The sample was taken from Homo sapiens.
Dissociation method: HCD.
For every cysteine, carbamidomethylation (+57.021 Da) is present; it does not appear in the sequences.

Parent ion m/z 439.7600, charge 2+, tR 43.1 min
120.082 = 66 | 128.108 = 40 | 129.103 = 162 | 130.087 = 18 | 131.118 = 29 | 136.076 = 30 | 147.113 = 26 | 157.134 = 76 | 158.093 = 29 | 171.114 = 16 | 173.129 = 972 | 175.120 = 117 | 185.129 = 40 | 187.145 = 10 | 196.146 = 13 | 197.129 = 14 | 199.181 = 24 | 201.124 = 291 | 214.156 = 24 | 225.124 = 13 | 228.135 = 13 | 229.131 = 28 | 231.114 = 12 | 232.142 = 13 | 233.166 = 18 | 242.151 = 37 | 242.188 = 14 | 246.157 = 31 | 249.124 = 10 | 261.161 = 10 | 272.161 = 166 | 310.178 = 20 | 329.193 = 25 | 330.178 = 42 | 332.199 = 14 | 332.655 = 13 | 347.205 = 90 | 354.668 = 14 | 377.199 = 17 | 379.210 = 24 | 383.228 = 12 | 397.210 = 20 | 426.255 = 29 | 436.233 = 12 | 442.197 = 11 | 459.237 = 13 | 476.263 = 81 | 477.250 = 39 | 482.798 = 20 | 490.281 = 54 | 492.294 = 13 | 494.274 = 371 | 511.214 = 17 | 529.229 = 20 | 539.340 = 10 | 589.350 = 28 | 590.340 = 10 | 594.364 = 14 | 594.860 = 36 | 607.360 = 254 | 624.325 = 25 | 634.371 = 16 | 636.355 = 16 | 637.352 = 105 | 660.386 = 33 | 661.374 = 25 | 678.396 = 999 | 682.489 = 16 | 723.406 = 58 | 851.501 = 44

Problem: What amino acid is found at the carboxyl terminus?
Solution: Arginine, written R.

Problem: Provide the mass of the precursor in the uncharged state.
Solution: By the relation M = (m/z − 1.00728) × 2, M is 877.505 Da.

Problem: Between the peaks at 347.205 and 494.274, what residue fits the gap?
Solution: The residue matching the gap of 147.069 is phenylalanine (F), residue mass 147.068.

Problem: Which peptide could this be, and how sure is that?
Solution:
  SIALFTAR [0.99]

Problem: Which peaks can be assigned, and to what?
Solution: Imm-F at 120.08, int(IA-28) at 157.13, y(1)-17 at 158.09, a(2) at 173.13, y(1) at 175.12, int(IA) at 185.13, b(2) at 201.12, y(2)-17 at 229.13, int(FT-18) at 231.11, int(LF-28) at 233.17, y(2) at 246.16, int(FT) at 249.12, int(LF) at 261.16, b(3) at 272.16, y(3)-18 at 329.19, y(3)-17 at 330.18, int(ALF) at 332.20, y(3) at 347.21, y(4)-18 at 476.26, y(4)-17 at 477.25, y(4) at 494.27, y(5)-18 at 589.35, y(5) at 607.36, y(6)-18 at 660.39, y(6)-17 at 661.37, y(6) at 678.40